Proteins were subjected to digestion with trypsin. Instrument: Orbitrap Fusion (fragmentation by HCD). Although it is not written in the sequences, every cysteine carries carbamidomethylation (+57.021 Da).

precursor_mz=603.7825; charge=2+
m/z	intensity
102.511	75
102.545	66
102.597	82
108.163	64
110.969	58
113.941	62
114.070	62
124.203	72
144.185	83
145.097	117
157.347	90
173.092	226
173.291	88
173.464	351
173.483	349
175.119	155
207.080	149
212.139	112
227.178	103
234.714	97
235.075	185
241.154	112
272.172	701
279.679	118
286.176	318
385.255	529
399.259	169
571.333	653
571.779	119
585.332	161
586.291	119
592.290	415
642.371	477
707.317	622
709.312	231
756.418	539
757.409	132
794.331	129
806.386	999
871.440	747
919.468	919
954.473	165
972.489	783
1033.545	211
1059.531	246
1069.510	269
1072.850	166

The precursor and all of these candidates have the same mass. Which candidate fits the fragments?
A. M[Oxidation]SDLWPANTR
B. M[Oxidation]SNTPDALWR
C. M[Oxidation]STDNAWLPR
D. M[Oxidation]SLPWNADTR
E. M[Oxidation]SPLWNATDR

C, namely M[Oxidation]STDNAWLPR. b and y ion matches: 4 for A, 5 for B, 10 for C, 4 for D and 4 for E.

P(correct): 0.99
Marked peaks: 175.119 y(1) +R; 272.172 y(2) +P; 385.255 y(3) +L; 571.333 y(4) +W; 642.371 y(5) +A; 756.418 y(6) +N; 871.440 y(7) +D; 972.489 y(8) +T; 1059.531 y(9) +S; 235.075 b(2) +M[Oxidation]S; 954.473 y(8)-H2O; 207.080 a(2); 571.779 p-CH4SO(2+)